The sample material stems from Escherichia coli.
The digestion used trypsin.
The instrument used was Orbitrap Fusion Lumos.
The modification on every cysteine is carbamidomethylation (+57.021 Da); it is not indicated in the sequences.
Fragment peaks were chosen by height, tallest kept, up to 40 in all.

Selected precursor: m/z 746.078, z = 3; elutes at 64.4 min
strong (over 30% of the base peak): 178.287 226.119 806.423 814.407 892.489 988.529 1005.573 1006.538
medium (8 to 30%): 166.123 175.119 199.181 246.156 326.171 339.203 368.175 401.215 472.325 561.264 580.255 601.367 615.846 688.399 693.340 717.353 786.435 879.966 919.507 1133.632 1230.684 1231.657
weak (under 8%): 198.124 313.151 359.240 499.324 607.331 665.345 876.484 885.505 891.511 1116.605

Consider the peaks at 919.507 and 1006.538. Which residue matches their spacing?
The gap equals 87.031 and corresponds to serine (S), which has a residue mass of 87.032.

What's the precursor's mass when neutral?
Result 2235.212 Da; calc: (m/z − 1.00728) × 3.

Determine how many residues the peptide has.
It has 20 residues.

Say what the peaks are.
175.119 y1 +R, 246.156 y2 +A, 359.240 y3 +L, 472.325 y4 +I, 601.367 y5 +E, 688.399 y6 +S, 892.489 y8 +FG, 1005.573 y9 +L, 1133.632 y10 +Q, 1230.684 y11 +P, 615.846 y11^2+, 368.175 b3 +MVH, 580.255 b5 +PD, 693.340 b6 +I, 806.423 b7 +I, 919.507 b8 +L, 1006.538 b9 +S, 1231.657 b11 +PQ, 1116.605 y10-NH3, 988.529 b9-H2O, 665.345 a6, 891.511 a8, 198.124 int PQ-CO, 226.119 int PQ, 313.151 int SPQ, 326.171 int PDI, 339.203 int PQL

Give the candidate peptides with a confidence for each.
* MVHPDIILSPQLFGSEILAR, probability 99%

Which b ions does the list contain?
b3, b5, b6, b7, b8, b9 and b11.